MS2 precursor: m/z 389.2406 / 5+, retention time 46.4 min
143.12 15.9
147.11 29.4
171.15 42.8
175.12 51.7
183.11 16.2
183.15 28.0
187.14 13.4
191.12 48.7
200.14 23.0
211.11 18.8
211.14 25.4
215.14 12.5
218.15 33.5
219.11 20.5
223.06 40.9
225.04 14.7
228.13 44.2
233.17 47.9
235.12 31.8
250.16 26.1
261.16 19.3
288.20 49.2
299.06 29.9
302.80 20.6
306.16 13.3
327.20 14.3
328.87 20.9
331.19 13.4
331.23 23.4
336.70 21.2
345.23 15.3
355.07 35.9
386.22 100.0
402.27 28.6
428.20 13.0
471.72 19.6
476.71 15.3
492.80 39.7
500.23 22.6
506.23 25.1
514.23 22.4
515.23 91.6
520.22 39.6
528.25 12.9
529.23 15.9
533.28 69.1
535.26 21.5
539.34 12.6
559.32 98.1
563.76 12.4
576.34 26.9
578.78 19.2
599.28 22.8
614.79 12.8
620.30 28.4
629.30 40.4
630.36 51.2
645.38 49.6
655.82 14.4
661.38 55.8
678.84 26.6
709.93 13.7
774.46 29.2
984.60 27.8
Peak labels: 175.12 is y1+, 386.22 is y3+, 533.28 is y4+, 661.38 is y5+, 331.19 is y5++, 774.46 is y6+, 984.60 is y8+, 492.80 is y8++, 328.87 is y8+++, 645.38 is y11++, 539.34 is y14+++, 327.20 is b3+, 171.15 is a2+, 306.16 is int(PHA)
Top candidate: VVQVVKPHAPLIKFPNR
Estimated confidence: 95%
Modified residues: none; Monoisotopic mass: 1941.1676 Da; Share of listed intensity explained: 28%; Bonds covered: 8 of 16; Neutral mass: 1941.167 Da; Residues whose order the peaks leave open: V1-Q3, V4-K6, P7-A9, P10-L11, P15-N16

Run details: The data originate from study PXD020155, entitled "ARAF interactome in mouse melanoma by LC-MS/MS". Sampled organism(s): Mus musculus. Recorded for this sample: strain: NRAS-mutated mouse melanoma cells; material: cultured melanoma cells; medium: HAM F-12 with 10% fetal bovine serum; extract: anti-ARAF immunoprecipitation, on-bead tryptic digest. The digest was prepared with trypsin. Acquired on Q Exactive HF-X with HCD.